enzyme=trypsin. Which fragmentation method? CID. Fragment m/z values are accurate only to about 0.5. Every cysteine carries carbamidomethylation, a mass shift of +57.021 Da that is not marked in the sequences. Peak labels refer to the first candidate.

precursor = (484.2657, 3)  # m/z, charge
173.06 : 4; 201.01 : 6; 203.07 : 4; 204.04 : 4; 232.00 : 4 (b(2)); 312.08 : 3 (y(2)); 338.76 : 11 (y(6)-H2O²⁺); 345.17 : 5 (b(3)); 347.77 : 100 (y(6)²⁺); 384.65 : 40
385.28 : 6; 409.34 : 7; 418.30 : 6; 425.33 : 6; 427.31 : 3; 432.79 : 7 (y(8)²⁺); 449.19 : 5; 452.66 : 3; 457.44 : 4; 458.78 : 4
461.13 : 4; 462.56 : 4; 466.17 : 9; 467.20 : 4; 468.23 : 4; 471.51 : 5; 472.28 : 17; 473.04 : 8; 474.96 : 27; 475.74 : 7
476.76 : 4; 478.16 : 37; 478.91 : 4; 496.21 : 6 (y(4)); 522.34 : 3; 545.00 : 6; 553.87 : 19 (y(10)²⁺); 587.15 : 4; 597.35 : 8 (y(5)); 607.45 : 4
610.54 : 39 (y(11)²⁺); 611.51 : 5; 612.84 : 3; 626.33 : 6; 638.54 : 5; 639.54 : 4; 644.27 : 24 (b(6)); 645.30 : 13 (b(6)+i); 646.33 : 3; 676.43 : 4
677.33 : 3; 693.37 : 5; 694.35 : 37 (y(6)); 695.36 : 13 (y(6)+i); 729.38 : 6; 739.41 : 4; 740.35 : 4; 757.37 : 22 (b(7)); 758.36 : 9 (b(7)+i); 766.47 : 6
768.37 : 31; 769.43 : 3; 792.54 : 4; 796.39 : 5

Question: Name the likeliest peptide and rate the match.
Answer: CAIELGIPTAIHR (99%)

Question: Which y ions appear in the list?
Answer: y2, y4, y5, y6, y8, y10 and y11.

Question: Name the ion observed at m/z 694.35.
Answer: Ion: y(6). m/z: 694.35. Corresponds to the last 6 residues (PTAIHR), charge 1+.

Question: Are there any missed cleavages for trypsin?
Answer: No missed cleavages.